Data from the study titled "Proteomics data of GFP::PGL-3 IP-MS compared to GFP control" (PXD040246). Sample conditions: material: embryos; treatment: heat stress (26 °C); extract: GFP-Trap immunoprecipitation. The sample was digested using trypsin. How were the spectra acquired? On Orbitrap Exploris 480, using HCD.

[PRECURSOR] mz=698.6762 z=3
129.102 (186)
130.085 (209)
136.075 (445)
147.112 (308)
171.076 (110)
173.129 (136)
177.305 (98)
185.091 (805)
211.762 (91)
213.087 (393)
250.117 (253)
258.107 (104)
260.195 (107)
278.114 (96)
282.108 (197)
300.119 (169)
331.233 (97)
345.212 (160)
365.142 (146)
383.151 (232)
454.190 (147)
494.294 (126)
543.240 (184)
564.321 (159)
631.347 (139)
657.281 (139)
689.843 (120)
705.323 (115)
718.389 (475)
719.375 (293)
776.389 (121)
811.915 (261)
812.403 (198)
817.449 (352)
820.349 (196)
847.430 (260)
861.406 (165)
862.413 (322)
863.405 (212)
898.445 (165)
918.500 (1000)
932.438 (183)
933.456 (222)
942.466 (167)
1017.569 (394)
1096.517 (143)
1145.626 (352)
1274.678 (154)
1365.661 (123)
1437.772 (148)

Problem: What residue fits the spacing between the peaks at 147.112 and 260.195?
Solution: Gap of 113.083 observed, consistent with residue mass 113.084 for leucine or isoleucine (L/I).

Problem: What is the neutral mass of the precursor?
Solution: A neutral mass of 2093.007 Da follows from (m/z − 1.00728) × 3.

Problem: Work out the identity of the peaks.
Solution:
y1-H2O: 129.102
y1-NH3: 130.085
Y immonium: 136.075
y1: 147.112
a2: 185.091
b2: 213.087
int(NY-CO): 250.117
int(EQ): 258.107
y2: 260.195
int(NY): 278.114
b3-H2O: 282.108
b3: 300.119
y3: 331.233
b4-H2O: 383.151
b5-H2O: 454.190
y4: 494.294
b6: 543.240
y10-H2O²⁺: 564.321
y5: 631.347
b7: 657.281
y6: 718.389
y12²⁺: 719.375
y13²⁺: 776.389
y14²⁺: 811.915
y7: 817.449
b8: 820.349
y15²⁺: 847.430
y8: 918.500
y9: 1017.569
y10: 1145.626
y11: 1274.678

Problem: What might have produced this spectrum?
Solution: DPSTAANYEQVTVSHYALK (98%)

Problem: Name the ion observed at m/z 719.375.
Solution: The peak at m/z 719.375 is the ion y12²⁺, which here means the last 12 residues (YEQVTVSHYALK), charge 2+.